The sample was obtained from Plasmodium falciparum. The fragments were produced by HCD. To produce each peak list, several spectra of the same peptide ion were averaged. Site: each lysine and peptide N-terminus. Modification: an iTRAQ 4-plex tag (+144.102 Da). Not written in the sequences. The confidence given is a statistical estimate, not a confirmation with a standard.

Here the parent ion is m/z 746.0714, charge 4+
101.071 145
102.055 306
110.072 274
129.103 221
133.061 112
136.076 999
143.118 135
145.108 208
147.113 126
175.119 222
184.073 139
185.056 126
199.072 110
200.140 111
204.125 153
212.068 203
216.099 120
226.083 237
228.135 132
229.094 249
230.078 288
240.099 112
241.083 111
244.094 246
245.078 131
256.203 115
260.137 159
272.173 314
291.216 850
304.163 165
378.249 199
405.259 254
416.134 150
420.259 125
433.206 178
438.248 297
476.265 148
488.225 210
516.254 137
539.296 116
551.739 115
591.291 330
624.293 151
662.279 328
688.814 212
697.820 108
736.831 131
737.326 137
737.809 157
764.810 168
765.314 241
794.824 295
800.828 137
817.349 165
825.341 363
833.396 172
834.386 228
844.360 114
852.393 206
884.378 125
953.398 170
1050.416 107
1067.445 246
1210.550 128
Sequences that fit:
- DS[Phospho]NSNKDSEENVNLNQYNDEER, toss-up, 50%
- DSNS[Phospho]NKDSEENVNLNQYNDEER, toss-up, 40%
- DSNSNKDS[Phospho]EENVNLNQYNDEER, long shot, 10%
Interpreted peaks under the best match:
  175.119 y1
  304.163 y2
  433.206 y3
  662.279 y5
  825.341 y6
  953.398 y7
  1067.445 y8
  852.393 y20+++
  260.137 b1
  737.809 b10++
  794.824 b11++
  844.360 b12++
  1050.416 y8-NH3
  516.254 b7-H3PO4++
  624.293 b9-H3PO4++
  688.814 b10-H3PO4++
  101.071 immonium Q
  102.055 immonium E
  136.076 immonium Y
  145.108 tag ion